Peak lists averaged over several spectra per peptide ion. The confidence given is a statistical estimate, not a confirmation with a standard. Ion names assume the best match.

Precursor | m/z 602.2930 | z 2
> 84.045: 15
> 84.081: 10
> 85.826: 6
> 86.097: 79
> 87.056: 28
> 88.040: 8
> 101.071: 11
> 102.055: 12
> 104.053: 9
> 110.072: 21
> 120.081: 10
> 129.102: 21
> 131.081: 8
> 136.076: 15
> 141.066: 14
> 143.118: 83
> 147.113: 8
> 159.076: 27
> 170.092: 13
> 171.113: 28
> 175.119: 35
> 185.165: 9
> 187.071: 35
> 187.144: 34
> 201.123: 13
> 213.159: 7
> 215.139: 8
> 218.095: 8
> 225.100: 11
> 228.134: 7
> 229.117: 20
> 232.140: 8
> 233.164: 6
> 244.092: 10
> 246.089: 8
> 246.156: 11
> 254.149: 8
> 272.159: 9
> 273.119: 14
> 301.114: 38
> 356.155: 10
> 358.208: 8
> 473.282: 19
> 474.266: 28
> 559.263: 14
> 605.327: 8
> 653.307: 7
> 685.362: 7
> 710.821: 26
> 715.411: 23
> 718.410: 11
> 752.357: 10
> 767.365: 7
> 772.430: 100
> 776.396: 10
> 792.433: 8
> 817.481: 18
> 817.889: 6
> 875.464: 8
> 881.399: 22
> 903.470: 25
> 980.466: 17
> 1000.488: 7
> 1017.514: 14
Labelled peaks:
y1	175.119
y2	246.156
y4	473.282
y6	715.411
y6^2+	358.208
y7	772.430
y8	903.470
y9	1017.514
b2	187.071
b3	301.114
y9-17	1000.488
a2	159.076
a3	273.119
E-18 immonium	84.045
L/I immonium	86.097
N immonium	87.056
E immonium	102.055
M immonium	104.053
Likeliest peptide: GENMGLENLAR (99%)
Formula: C48H82N16O18S
Monoisotopic mass: 1202.5714 Da
Intensity explained: 44%
Bond coverage: 7 of 10
Residues whose order the peaks leave open: G1-E2, L6-E7, N8-L9

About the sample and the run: Sample organism: Escherichia coli. Fragmentation was carried out by HCD.